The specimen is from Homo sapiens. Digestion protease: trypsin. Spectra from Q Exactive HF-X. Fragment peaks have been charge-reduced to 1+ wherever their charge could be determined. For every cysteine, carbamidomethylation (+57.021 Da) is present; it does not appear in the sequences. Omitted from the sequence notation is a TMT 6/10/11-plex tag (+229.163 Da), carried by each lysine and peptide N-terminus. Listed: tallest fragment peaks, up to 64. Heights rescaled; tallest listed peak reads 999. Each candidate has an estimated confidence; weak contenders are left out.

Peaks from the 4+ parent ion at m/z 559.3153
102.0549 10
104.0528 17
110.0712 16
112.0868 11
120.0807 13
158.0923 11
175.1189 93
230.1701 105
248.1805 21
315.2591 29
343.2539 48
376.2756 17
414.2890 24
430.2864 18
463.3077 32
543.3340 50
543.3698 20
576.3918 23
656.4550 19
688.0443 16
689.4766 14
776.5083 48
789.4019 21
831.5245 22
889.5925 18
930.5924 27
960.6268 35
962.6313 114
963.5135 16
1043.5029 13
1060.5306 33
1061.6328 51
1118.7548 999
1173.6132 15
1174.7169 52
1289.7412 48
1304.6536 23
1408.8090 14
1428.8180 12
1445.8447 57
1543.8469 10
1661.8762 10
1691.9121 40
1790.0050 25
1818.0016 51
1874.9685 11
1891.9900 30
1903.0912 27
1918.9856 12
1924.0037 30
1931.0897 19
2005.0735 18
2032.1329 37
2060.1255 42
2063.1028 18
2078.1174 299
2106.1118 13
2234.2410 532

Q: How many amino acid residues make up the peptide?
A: Number of residues: 15.

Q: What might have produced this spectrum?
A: LAEMDRDLMVGKLER (0.99)

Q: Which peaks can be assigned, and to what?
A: {"y1 +R": 175.1189, "y5": 831.5245, "y6 +V": 930.5924, "y7 +M": 1061.6328, "y8 +L": 1174.7169, "y9 +D": 1289.7412, "y10 +R": 1445.8447, "y12 +MD": 1691.9121, "y14 +AE": 1891.9900, "b1 +L": 343.2539, "b2 +A": 414.2890, "b3 +E": 543.3340, "b5 +MD": 789.4019, "b7 +RD": 1060.5306, "b8 +L": 1173.6132, "b9 +M": 1304.6536, "b12 +VGK": 1818.0016, "b13 +L": 1931.0897, "b14 +E": 2060.1255, "y1-NH3": 158.0923, "y10-NH3": 1428.8180, "y11-NH3": 1543.8469, "y14-NH3": 1874.9685, "b7-NH3": 1043.5029, "a1": 315.2591, "a12": 1790.0050, "a13": 1903.0912, "a14": 2032.1329, "p": 2234.2410, "imm(E)": 102.0549, "imm(M)": 104.0528, "imm(R-NH3)": 112.0868, "cleaved tag": 230.1701}

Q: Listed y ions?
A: y1, y5, y6, y7, y8, y9, y10, y12 and y14.

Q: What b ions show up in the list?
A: b1, b2, b3, b5, b7, b8, b9, b12, b13 and b14.

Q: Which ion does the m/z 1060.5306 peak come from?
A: The ion observed at m/z 1060.5306 is b7. It represents the first 7 residues (LAEMDRD), charge 1+.